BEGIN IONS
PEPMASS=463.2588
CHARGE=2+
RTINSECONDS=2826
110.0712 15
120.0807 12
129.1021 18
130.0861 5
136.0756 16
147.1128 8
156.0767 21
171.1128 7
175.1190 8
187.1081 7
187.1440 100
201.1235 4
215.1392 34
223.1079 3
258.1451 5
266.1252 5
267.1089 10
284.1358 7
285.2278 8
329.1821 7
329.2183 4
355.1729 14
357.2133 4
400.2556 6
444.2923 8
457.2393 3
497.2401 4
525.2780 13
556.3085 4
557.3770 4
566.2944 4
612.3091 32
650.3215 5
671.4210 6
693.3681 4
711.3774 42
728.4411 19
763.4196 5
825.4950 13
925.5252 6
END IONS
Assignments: 156.0767 [y1]; 284.1358 [y2]; 355.1729 [y3]; 525.2780 [y5]; 612.3091 [y6]; 711.3774 [y7]; 215.1392 [b2]; 266.1252 [y2-H2O]; 267.1089 [y2-NH3]; 693.3681 [y7-H2O]; 187.1440 [a2]; 171.1128 [internal-GI]; 187.1081 [internal-VS]; 258.1451 [internal-SGI]; 329.1821 [internal-SGIA]; 357.2133 [internal-IVSG]; 110.0712 [imm(H)]
Match: TIVSGIAQH, probability 0.99
Modifications: none
Formula: C40H68N12O13
Share of listed intensity explained: 65%
Measured neutral mass: 924.503 Da
Peptide ends: one end was not made by the enzyme
Order taken from the database: T1-I2, G5-I6

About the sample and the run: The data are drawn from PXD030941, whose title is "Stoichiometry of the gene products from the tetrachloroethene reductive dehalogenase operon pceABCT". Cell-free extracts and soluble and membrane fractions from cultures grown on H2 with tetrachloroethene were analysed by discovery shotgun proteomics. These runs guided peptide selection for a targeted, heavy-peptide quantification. The protease here was trypsin. Data acquired on Orbitrap Exploris 480.